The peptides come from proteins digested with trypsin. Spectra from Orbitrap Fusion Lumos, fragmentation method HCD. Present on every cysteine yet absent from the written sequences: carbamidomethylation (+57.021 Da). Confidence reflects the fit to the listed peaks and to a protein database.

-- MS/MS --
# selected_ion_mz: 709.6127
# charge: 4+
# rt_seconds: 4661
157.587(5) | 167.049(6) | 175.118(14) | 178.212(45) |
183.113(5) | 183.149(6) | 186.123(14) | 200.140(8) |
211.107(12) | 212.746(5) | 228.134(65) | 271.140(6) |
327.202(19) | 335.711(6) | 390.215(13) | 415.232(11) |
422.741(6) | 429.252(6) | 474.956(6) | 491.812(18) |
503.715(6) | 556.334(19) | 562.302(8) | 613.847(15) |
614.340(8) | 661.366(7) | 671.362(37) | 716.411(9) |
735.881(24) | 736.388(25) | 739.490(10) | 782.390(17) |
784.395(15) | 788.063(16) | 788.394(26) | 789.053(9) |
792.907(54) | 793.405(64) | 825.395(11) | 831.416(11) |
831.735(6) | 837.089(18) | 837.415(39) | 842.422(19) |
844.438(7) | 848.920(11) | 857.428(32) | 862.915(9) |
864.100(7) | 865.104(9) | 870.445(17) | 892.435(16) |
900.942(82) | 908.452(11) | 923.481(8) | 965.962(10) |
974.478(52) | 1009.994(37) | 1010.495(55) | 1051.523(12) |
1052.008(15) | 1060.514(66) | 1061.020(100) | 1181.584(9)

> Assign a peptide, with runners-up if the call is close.
INVFK[GG]TAFSENEDDESRPAVALIR, probability 0.99

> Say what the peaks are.
175.118  y_1
200.140  a_2
211.107  b_2-NH3
228.134  b_2
327.202  b_3
390.215  int(FK[GG])
415.232  int(K[GG]TA)
491.812  y_9++
556.334  y_10++
562.302  int(FK[GG]TA)
613.847  y_11++
671.362  y_12++
716.411  b_5
735.881  y_13++
736.388  y_13++ iso1
739.490  y_7
784.395  y_14-NH3++
788.063  y_20+++
788.394  y_20+++ iso1
792.907  y_14++
793.405  y_14++ iso1
837.089  y_21+++
848.920  y_15-NH3++
857.428  y_15++
892.435  y_16-NH3++
900.942  y_16++
965.962  y_17-NH3++
974.478  y_17++
1009.994  y_18++
1010.495  y_18++ iso1
1051.523  y_19-H2O++
1052.008  y_19-NH3++
1060.514  y_19++
1061.020  y_19++ iso1
1181.584  y_20++

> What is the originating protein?
E3 ubiquitin-protein ligase HECTD1 (HECTD1, Q9ULT8), residues 943 to 966.

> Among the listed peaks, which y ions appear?
y1, y7, y9, y10, y11, y12, y13, y14, y15, y16, y17, y18, y19, y20 and y21.

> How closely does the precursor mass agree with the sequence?
Calculated m/z 709.6122 implies an error of +0.6 ppm.